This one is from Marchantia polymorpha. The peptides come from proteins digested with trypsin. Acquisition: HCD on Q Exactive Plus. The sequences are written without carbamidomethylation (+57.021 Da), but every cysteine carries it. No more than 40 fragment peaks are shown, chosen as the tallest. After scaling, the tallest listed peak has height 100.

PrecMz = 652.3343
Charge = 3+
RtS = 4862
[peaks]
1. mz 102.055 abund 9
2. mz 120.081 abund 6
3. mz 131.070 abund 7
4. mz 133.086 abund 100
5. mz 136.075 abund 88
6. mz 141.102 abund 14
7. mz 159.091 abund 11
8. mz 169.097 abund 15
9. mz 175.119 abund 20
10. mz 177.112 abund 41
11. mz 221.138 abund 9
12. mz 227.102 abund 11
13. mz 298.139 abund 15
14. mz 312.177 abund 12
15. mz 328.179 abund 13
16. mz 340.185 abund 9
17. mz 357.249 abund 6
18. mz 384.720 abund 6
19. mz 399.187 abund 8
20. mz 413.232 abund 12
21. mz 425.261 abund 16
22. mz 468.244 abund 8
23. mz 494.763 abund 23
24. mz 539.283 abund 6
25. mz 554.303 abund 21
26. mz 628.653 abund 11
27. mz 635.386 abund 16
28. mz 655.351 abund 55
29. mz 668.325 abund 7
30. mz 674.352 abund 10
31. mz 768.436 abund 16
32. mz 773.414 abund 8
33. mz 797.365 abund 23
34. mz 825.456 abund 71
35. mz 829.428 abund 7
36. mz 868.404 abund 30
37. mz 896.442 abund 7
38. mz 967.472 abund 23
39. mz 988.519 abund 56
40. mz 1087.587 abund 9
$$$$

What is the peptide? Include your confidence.
APELQEEAVYGLTELHR (prob. 0.98)

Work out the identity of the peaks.
175.12 = y1+ +R | 312.18 = y2+ +H | 425.26 = y3+ +L | 554.30 = y4+ +E | 655.35 = y5+ +T | 328.18 = y5++ | 768.44 = y6+ +L | 384.72 = y6++ | 825.46 = y7+ +G | 413.23 = y7++ | 988.52 = y8+ +Y | 494.76 = y8++ | 1087.59 = y9+ +V | 829.43 = y14++ | 628.65 = y16+++ +PE | 169.10 = b2+ +AP | 298.14 = b3+ +E | 539.28 = b5+ +LQ | 668.33 = b6+ +E | 797.37 = b7+ +E | 868.40 = b8+ +A | 967.47 = b9+ +V | 141.10 = a2+ | 227.10 = internal PE | 340.19 = internal PEL | 468.24 = internal PELQ | 102.06 = imm(E) | 136.08 = imm(Y)